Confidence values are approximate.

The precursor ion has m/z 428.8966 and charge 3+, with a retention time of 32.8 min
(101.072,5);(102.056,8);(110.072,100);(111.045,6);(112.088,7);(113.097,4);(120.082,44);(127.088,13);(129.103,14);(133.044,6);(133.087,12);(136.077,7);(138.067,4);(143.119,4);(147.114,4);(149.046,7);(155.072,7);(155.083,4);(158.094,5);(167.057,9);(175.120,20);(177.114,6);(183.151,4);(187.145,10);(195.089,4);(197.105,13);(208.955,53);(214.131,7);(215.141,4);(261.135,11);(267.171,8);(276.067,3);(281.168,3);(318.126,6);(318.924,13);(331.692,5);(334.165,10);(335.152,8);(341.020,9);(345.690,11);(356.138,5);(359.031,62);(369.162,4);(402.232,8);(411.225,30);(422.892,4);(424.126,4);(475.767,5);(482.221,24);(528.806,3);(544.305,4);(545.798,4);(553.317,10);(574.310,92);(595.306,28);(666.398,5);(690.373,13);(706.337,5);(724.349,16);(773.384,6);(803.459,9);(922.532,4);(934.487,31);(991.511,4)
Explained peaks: 102.056 (imm E) | 110.072 (imm H) | 112.088 (imm R-NH3) | 120.082 (imm F) | 133.044 (imm C(cam)) | 158.094 (y1-NH3) | 175.120 (y1) | 195.089 (b2) | 214.131 (internal GR) | 281.168 (b5(2+)) | 318.126 (y2-NH3) | 334.165 (b3-NH3) | 335.152 (y2) | 345.690 (b6(2+)) | 402.232 (b7(2+)) | 422.892 (p-H2O(3+)) | 475.767 (b8(2+)) | 482.221 (y3) | 544.305 (b5-NH3) | 545.798 (y8(2+)) | 574.310 (y9(2+)) | 595.306 (y4) | 690.373 (b6) | 706.337 (y5-H2O) | 724.349 (y5) | 803.459 (b7) | 934.487 (y7)
Best candidate: HGRPLELFC(cam)R [99%]
Elemental formula: C56H89N19O14S | Precursor error: +9.5 ppm | Intensity explained: 56% | Taxon: Homo sapiens | Order not fixed by the main ion series: P4-L5

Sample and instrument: Sample from Homo sapiens. The peptides result from digestion with trypsin. Fragmentation mode: HCD.